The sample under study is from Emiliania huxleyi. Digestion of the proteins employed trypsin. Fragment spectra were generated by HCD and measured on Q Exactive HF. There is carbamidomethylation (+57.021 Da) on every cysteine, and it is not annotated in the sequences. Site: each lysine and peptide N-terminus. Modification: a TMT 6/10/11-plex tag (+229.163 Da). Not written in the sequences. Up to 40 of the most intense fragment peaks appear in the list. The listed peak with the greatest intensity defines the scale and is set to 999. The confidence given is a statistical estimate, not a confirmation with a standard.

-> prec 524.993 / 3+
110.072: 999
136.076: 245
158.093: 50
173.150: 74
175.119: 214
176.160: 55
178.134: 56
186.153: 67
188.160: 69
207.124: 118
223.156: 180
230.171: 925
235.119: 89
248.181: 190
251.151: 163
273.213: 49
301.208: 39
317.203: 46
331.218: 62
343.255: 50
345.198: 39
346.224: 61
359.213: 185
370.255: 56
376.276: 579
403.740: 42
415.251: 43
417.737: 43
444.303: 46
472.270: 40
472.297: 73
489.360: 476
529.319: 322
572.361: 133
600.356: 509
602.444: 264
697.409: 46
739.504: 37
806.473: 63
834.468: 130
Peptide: EIGAPHHLLK, 99%
PTMs: only the fixed ones
Theoretical neutral mass: 1571.9553 Da
Share of listed intensity explained: 79%
Backbone bonds with an ion: 9 of 9
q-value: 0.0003
Peaks accounted for: y1 (376.28); y2 (489.36); y3 (602.44); y4 (739.50); y4++ (370.26); b1 (359.21); b2 (472.30); b3 (529.32); b4 (600.36); b5 (697.41); b6 (834.47); b6++ (417.74); a1 (331.22); a2 (444.30); a4 (572.36); a6 (806.47); int PH-CO (207.12); int HL-CO (223.16); int PH (235.12); int HL (251.15); imm. H (110.07); tag ion (230.17)